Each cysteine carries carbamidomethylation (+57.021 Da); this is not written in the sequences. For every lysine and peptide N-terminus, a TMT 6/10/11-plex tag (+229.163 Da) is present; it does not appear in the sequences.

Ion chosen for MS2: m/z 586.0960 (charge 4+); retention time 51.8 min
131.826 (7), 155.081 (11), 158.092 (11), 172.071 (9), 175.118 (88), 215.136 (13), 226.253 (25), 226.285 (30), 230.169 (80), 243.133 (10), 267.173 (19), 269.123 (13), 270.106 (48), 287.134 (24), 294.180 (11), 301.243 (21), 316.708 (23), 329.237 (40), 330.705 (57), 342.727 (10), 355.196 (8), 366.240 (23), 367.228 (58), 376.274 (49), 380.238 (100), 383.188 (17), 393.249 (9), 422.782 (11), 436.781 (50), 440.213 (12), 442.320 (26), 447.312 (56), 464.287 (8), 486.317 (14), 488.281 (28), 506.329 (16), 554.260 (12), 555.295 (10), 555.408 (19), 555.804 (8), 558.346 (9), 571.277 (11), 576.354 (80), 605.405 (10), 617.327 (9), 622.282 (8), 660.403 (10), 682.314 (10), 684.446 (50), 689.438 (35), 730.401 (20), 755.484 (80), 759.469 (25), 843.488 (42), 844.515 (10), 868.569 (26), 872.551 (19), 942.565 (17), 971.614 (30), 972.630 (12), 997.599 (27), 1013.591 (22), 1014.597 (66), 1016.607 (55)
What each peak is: 376.27 y1, 447.31 y2, 576.35 y3, 689.44 y4, 367.23 b1, 660.40 b4, 330.71 b4(2+), 759.47 b5, 380.24 b5(2+), 872.55 b6, 436.78 b6(2+), 971.61 b7, 486.32 b7(2+), 558.35 y3-H2O, 270.11 internal-PGD, 294.18 internal-PPV, 383.19 internal-PGDL, 393.25 internal-PPVV, 440.21 internal-PGDLG, 506.33 internal-PPVVL, 605.41 internal-PPVVLV, 230.17 cleaved tag
Possible sequences:
  HPPVVLVPGDLGNQLEAK 99%
Calculated mass: 2340.3571 Da | Share of listed intensity explained: 45% | Protein match: Lysosomal phospholipase A and acyltransferase (PLA2G15, Q8NCC3) | Position in protein: 37-54 | Species: Homo sapiens | Observed mass: 2340.355 Da | Residues whose order the peaks leave open: P2-V4, P8-Q14

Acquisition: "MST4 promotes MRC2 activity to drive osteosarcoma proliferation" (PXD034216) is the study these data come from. In terms of species, the sample is from Homo sapiens. Digested with trypsin. Instrument: Orbitrap Fusion, HCD.